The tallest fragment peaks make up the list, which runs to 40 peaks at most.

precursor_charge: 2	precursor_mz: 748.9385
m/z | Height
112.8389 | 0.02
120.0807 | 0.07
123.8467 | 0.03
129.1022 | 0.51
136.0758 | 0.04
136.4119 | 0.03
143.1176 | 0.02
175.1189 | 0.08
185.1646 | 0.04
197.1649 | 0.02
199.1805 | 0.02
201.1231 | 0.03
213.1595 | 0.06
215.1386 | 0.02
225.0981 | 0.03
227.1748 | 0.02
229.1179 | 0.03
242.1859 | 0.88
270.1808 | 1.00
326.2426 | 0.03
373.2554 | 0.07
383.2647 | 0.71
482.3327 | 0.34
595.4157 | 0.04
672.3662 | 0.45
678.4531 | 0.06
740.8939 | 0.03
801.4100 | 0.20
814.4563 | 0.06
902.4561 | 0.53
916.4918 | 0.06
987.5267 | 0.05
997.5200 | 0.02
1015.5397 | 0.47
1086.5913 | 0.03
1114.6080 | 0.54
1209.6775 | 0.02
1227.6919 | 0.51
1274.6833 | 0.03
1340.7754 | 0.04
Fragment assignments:
- b2, 270.1808
- a2, 242.1859
- b3, 383.2647
- y10, 1114.6080
- y8, 902.4561
- a1, 129.1022
- y11, 1227.6919
- y9, 1015.5397
- y6, 672.3662
- b4, 482.3327
- y7, 801.4100
- y1, 175.1189
- y3, 373.2554
- internal IV, 213.1595
- b6-H2O, 678.4531
- b5, 595.4157
- internal IV-CO, 185.1646
- y12, 1340.7754
- internal LIV, 326.2426
- internal LI-CO, 199.1805
- y11-H2O, 1209.6775
- internal LT, 215.1386
- y9-H2O, 997.5200
- internal LI, 227.1748
Call: (cam)-VLIVLTEPSDVVR (more likely than not)
Precursor neutral mass: 1495.862 Da

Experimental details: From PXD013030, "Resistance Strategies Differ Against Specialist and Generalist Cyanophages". Sample details: organism: Synechococcus; treatment: cyanophage infection. Cleaved with trypsin. Setup: Q Exactive, HCD.